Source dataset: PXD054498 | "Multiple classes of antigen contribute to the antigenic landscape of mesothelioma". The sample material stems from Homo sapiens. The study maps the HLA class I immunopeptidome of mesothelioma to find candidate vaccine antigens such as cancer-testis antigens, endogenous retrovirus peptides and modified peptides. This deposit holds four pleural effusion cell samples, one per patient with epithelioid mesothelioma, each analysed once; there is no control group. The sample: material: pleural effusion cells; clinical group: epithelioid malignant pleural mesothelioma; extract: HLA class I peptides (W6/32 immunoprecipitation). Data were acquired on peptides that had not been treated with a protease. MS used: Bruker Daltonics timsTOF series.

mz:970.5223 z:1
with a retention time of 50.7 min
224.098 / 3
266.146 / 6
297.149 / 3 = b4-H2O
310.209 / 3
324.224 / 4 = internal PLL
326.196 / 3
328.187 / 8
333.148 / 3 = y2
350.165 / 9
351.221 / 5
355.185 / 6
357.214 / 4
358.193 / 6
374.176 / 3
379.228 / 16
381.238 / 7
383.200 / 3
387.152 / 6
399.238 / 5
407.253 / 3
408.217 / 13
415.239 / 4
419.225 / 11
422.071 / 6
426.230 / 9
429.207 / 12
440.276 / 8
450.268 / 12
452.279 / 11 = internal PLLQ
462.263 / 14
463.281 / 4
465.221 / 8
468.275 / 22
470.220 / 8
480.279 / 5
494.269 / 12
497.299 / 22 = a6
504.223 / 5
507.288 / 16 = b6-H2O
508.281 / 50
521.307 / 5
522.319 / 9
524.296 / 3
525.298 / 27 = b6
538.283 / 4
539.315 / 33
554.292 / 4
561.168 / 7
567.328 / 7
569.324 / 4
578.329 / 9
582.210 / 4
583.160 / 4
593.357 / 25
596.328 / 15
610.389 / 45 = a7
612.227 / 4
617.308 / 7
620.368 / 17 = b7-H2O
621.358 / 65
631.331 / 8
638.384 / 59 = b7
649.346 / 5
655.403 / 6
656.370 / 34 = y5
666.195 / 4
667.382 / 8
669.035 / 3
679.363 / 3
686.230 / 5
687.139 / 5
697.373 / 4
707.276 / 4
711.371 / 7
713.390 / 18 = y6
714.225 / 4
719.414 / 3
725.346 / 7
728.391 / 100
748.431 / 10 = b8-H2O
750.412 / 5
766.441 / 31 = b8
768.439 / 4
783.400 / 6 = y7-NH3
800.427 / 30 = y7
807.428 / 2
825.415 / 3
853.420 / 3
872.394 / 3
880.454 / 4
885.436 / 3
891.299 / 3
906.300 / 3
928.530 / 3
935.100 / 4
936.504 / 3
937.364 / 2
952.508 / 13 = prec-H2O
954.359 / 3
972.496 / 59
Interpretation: AVSGPLLQW
Chance of being right: 99%
Modifications: none
Elemental formula: C46H71N11O12
Calculated monoisotopic mass: 969.5284 Da
Precursor error: -13.7 ppm
Intensity explained: 31%
Bonds covered: 6 of 8
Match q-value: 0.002
Protein: Lys-63-specific deubiquitinase BRCC36 (BRCC3, P46736)
Taxon: Homo sapiens
Measured neutral mass: 969.515 Da
Residues whose order the peaks leave open: A1-V2, P5-L6
Probably mixed in: ELPPALPSF, charge 1, m/z 970.52; its peaks: y3 350.17, b6 621.36, y6 631.33, y7 728.39